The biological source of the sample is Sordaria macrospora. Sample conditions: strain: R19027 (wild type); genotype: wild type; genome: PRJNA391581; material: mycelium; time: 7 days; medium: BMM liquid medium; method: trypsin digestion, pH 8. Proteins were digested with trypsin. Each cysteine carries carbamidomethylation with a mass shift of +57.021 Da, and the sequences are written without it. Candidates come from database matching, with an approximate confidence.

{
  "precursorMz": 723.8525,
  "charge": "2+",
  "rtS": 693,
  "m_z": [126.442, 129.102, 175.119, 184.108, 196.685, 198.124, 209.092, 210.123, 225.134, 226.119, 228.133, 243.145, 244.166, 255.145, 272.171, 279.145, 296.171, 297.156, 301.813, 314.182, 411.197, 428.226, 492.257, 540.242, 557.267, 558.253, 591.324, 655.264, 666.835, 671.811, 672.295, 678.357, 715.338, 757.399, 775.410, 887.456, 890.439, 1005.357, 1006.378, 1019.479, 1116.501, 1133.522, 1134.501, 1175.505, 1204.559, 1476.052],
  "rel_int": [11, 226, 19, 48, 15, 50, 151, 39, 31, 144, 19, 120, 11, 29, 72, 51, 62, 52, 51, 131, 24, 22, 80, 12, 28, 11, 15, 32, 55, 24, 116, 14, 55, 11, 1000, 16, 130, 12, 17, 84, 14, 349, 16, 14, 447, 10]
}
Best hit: NKANEDPSVGYPR
Confidence: very high
Modifications: none; Error: +0.4 ppm; Explained intensity: 80%; Bond coverage: 11 of 12; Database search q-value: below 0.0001; Species: Sordaria macrospora; Neutral mass: 1445.690 Da; Cleavage: one end was not made by the enzyme; Stretches of unproven order: G10-Y11
Fragment assignments:
m/z 175.119: y1
m/z 225.134: b2-H2O
m/z 226.119: b2-NH3
m/z 243.145: b2
m/z 255.145: y2-NH3
m/z 272.171: y2
m/z 296.171: b3-H2O
m/z 297.156: b3-NH3
m/z 314.182: b3
m/z 411.197: b4-NH3
m/z 428.226: b4
m/z 492.257: y4
m/z 540.242: b5-NH3
m/z 557.267: b5
m/z 591.324: y5
m/z 655.264: b6-NH3
m/z 666.835: y12^2
m/z 672.295: b6
m/z 678.357: y6
m/z 715.338: prec-NH3^2
m/z 757.399: y7-H2O
m/z 775.410: y7
m/z 890.439: y8
m/z 1019.479: y9
m/z 1116.501: y10-NH3
m/z 1133.522: y10
m/z 1204.559: y11